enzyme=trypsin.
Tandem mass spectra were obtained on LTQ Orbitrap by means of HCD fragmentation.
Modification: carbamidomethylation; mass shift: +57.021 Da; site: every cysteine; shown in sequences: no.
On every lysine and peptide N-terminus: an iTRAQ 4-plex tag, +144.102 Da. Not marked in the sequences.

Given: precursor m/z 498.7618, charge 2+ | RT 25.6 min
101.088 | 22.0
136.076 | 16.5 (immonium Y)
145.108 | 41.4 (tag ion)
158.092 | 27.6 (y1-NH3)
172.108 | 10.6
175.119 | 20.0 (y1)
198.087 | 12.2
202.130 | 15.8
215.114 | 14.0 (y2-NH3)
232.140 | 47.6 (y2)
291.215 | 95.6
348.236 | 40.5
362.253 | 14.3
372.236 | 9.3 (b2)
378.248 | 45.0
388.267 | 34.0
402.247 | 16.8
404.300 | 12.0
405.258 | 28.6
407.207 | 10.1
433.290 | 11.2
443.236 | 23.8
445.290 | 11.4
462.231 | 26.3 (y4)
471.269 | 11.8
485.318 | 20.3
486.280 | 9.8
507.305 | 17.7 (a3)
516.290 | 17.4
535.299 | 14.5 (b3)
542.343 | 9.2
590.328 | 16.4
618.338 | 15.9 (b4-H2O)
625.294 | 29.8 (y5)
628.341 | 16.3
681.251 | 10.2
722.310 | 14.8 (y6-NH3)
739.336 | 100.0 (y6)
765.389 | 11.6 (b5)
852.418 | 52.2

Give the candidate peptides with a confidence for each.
{"INYTEGR": "99%"}

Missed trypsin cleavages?
Zero missed sites.

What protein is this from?
Glucose-6-phosphate isomerase (GPI, P06744), residues 90 to 96.

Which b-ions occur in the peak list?
b2, b3 and b5.

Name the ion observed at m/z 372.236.
Peak m/z 372.236 -> b2: the first 2 residues (IN), charge 1+.